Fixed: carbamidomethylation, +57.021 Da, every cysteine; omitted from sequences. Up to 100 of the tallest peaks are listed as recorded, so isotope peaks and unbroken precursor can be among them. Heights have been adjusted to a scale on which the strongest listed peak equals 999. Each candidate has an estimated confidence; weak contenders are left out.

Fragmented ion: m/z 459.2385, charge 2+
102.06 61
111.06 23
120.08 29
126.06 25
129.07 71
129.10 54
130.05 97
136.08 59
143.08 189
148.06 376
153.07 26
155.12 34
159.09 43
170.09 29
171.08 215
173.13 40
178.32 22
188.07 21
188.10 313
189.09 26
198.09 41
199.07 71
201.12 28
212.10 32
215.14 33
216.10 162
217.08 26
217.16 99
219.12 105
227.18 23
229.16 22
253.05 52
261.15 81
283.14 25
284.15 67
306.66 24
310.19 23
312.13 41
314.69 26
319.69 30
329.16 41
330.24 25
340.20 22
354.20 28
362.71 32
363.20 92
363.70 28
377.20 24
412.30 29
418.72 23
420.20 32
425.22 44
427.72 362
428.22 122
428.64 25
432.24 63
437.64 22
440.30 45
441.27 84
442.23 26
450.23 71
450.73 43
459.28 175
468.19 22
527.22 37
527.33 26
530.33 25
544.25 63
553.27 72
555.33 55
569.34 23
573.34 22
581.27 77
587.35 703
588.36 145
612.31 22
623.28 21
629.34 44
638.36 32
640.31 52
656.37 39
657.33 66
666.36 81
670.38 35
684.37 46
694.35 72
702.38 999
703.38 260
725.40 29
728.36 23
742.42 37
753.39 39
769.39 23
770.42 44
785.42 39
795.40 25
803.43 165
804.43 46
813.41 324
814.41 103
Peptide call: NTDGRLLE [near certain]
Calculated monoisotopic mass: 916.4614 Da | Mass error: +1.1 ppm | Matched intensity: 53% | Bonds covered: 7 of 7 | From protein: Olfactomedin-4 (OLFM4, Q6UX06) | Precursor neutral mass: 916.462 Da | Residues the ladder does not order: none
Ion assignments: 102.06 Imm-E | 130.05 y1-H2O | 148.06 y1 | 188.10 a2 | 189.09 int(TD-CO) | 198.09 b2-H2O | 199.07 b2-NH3 | 216.10 b2 | 217.08 int(TD) | 227.18 int(LL) | 261.15 y2 | 329.16 int(DGR) | 377.20 b7-NH3++ | 440.30 int(GRLL) | 450.23 parent-H2O++ | 450.73 parent-NH3++ | 527.22 b5-NH3 | 530.33 y4 | 544.25 b5 | 569.34 y5-H2O | 587.35 y5 | 588.36 y5 iso1 | 629.34 a6 | 640.31 b6-NH3 | 657.33 b6 | 684.37 y6-H2O | 702.38 y6 | 703.38 y6 iso1 | 742.42 a7 | 753.39 b7-NH3 | 770.42 b7 | 785.42 y7-H2O | 803.43 y7 | 804.43 y7 iso1

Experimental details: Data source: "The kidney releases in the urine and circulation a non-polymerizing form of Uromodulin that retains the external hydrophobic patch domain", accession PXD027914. The sample material stems from Homo sapiens. Immunoprecipitation with anti-THP+EHP antibody; urea denaturation, TCEP reduction, chloroacetamide alkylation, PNGase F deglycosylation, trypsin/LysC or chymotrypsin digestion, C18 cleanup; Orbitrap Fusion Lumos (CID or EThcD) or Exploris 480 with FAIMS. Sample conditions: method: Orbitrap Fusion Lumos, chymotrypsin digest, EThcD. Proteins were subjected to digestion with chymotrypsin. The spectra were recorded with HCD fragmentation.